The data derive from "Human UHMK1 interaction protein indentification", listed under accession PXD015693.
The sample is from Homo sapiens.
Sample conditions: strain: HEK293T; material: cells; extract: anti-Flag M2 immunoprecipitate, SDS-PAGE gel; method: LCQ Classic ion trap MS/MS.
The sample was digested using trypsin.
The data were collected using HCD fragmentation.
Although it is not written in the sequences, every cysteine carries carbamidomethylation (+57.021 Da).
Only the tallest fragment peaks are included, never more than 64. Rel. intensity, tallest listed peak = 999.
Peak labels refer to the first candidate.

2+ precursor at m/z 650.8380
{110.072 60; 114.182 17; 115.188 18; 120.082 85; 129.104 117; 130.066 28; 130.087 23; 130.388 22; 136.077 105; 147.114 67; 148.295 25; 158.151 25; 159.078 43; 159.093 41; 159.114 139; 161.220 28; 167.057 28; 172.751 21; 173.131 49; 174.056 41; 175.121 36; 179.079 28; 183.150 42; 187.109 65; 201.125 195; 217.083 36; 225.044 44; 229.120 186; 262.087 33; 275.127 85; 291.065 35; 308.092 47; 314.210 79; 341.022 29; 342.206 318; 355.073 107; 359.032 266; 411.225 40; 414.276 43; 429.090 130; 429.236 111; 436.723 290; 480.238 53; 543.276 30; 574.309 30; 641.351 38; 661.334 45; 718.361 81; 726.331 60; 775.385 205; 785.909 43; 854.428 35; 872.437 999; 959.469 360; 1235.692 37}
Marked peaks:
- y1+ +K, 147.11
- y4+ +GPI, 414.28
- y5+ +C, 574.31
- y6+ +S, 661.33
- y7+ +G, 718.36
- y8+ +G, 775.39
- y9+ +P, 872.44
- y9++, 436.72
- y10+ +S, 959.47
- y10++, 480.24
- b2+ +[+27.9949]-SI, 229.12
- b3+ +L, 342.21
- b4+ +S, 429.24
- y1-H2O+, 129.10
- y1-NH3+, 130.09
- y9-H2O+, 854.43
- b4-H2O+, 411.23
- a2+, 201.13
- a3+, 314.21
First choice: [+27.9949]-SILSPGGSCGPIK
Conf.: fair
Alternatives: S[+27.9949]ILSPGGSCGPIK (speculative)
The peaks do not settle the modification site.
Species: Homo sapiens